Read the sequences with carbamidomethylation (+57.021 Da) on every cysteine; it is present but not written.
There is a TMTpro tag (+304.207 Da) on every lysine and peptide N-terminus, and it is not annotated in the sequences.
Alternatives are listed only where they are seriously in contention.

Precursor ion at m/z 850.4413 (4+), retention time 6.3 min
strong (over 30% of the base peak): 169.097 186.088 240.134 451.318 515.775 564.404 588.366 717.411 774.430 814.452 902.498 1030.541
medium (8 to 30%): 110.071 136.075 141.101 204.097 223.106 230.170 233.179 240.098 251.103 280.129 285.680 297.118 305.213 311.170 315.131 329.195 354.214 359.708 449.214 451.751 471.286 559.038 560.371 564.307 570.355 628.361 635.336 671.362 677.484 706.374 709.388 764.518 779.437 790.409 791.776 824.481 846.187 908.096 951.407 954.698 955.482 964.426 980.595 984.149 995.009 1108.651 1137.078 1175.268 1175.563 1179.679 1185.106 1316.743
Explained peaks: {"immonium H": 110.071, "int. PA-CO": 141.101, "int. PA": 169.097, "int. GQ": 186.088, "int. PAA": 240.134, "int. EGQ-H2O": 297.118, "whole tag": 305.213, "int. PAAA": 311.170, "int. EGQ": 315.131, "int. PVDH": 449.214, "y1": 451.318, "b2-H2O": 471.286, "a3": 560.371, "y2": 564.404, "b3-H2O": 570.355, "b3": 588.366, "y3": 677.484, "b4": 717.411, "y4": 764.518, "b5": 774.430, "y20(3+)": 790.409, "y12(2+)": 814.452, "precursor-NH3(4+)": 846.187, "b6": 902.498, "y6": 980.595, "b7": 1030.541, "y7": 1108.651, "y8": 1179.679, "y20(2+)": 1185.106, "y9": 1316.743}
Call: PSVEGQQPAAAAACEPVDHAQSESILK, high
Modifications: only the fixed ones; Monoisotopic mass: 3397.7433 Da; Explained intensity: 66%; Bonds covered: 14 of 26; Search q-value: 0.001; Source protein: Inverted formin-2 (INF2, Q27J81); Measured neutral mass: 3397.736 Da; Residues whose order the peaks leave open: P1-V3, P8-E15, P16-D18, S22-E23

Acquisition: Species sampled: Homo sapiens. Sample details: run type: fraction series; material: spinal cord tissue; extract: high-pH reversed-phase peptide fraction; fraction: 57. Digestion of the proteins employed trypsin. Fragment spectra were generated by HCD and measured on Orbitrap Astral.